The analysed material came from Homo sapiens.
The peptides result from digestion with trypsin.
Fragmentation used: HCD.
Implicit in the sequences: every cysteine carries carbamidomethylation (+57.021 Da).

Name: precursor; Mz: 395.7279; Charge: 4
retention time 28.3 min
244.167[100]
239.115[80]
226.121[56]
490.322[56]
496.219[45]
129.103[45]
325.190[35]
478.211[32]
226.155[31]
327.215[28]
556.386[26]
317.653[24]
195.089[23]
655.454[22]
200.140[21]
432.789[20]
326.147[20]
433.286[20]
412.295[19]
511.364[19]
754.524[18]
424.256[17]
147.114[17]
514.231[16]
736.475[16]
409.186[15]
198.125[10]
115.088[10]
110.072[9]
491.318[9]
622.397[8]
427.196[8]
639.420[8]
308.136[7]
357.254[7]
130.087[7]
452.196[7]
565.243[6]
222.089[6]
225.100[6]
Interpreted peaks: y1 +K = 147.114; y2 +P = 244.167; y3 +I = 357.254; y5 +AK = 556.386; y6 +V = 655.454; y7 +V = 754.524; y9^2 +PQ = 490.322; y9^3 = 327.215; b2 +TH = 239.115; b3 +S = 326.147; b4 +T = 427.196; b5 +S = 514.231; y1-18 = 129.103; y1-17 = 130.087; y2-18 = 226.155; y8-17^2 = 433.286; b3-18 = 308.136; b4-18 = 409.186; b5-18 = 496.219; internal PQ-28 = 198.125; internal AK = 200.140; internal HS = 225.100; internal PQ = 226.121; internal PQV = 325.190; internal VAKI = 412.295; internal PQVV = 424.256; immonium H = 110.072
Matches: {"THSTSSPQVVAKIPK": "99%"}
Elemental formula: C69H118N20O22; Calculated monoisotopic mass: 1578.8730 Da; Matched intensity: 80%; Bond coverage: 11 of 14; From protein: V-set and transmembrane domain-containing protein 2A (VSTM2A, Q8TAG5); Protein's organism: Homo sapiens; Observed mass: 1578.882 Da; Order not fixed by the main ion series: T1-H2, P7-Q8, A11-K12